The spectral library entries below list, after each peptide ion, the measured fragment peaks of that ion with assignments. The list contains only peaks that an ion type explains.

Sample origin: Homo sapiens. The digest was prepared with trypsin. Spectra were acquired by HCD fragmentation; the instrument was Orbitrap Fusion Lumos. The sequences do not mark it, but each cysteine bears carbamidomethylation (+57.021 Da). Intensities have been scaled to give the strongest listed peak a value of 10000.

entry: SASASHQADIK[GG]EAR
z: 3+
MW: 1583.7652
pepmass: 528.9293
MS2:
[159.076, 4891] <b2>
[591.305, 3564] <y9++>
[617.333, 3818] <y4>
[634.823, 3269] <y10++>
[670.331, 2821] <y11++>
[705.344, 2543] <y12-NH3++>
[713.856, 10000] <y12++>
[916.477, 4643] <y7>
[1044.538, 2846] <y8>
Match probability: 0.99

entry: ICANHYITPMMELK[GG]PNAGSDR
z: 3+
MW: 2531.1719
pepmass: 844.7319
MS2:
[175.118, 462] <y1>
[261.090, 243] <int. ME>
[358.668, 491] <y7++>
[434.197, 234] <y4>
[479.735, 458] <y8++>
[489.182, 407] <int. PMME>
[505.235, 459] <y5>
[535.759, 315] <b9++>
[536.283, 242] <y9++>
[596.259, 315] <b5>
[601.285, 249] <b10++>
[602.270, 219] <int. PMMEL>
[619.278, 302] <y6>
[699.303, 291] <y7-NH3>
[716.331, 10000] <y7>
[731.324, 399] <b12++>
[759.324, 858] <b6>
[780.363, 413] <y13++>
[872.408, 1310] <b7>
[955.438, 1003] <b8-H2O>
[958.468, 1946] <y8>
[960.455, 271] <y16-NH3++>
[973.454, 1888] <b8>
[1071.555, 1164] <y9>
[1200.595, 1030] <y10>
[1201.560, 1415] <b10>
[1331.631, 456] <y11>
[1332.607, 820] <b11>
[1461.627, 1088] <b12>
[1574.708, 1002] <b13>
Match probability: 0.99